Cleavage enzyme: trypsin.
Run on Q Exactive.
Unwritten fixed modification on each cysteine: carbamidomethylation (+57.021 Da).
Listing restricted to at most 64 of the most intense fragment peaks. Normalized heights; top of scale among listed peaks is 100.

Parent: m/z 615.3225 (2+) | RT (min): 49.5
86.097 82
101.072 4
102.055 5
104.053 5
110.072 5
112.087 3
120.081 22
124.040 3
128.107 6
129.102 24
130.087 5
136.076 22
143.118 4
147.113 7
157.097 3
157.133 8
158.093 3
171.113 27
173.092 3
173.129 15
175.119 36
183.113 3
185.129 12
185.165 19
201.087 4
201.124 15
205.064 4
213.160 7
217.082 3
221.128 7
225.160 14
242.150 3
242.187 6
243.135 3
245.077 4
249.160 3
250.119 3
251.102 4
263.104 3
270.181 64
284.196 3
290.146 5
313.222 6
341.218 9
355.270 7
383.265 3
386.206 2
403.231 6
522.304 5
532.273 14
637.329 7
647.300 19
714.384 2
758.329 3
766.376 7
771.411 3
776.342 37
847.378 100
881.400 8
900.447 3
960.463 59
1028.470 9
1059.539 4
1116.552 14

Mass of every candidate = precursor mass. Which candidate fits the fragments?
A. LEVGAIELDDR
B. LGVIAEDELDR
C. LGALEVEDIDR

Choice B (LGVIAEDELDR). Matching b and y ions: 5 for A, 13 for B and 8 for C.

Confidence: high, 99%
Interpreted peaks: imm(L/I) (86.097); imm(E) (102.055); imm(R-NH3) (112.087); int. GV-CO (129.102); a2 (143.118); int. GV (157.097); int. IA-CO (157.133); y1-NH3 (158.093); b2 (171.113); int. AE-CO (173.092); y1 (175.119); int. IA (185.129); int. VI-CO (185.165); int. AE (201.087); int. VI (213.160); int. ED-CO (217.082); a3 (242.187); int. EL (243.135); int. ED (245.077); b3 (270.181); int. VIA (284.196); y2 (290.146); int. GVIA (341.218); a4 (355.270); b4 (383.265); y3-NH3 (386.206); y3 (403.231); y4 (532.273); y5 (647.300); y6-H2O (758.329); y6 (776.342); y7 (847.378); y8 (960.463); y9 (1059.539); y10 (1116.552)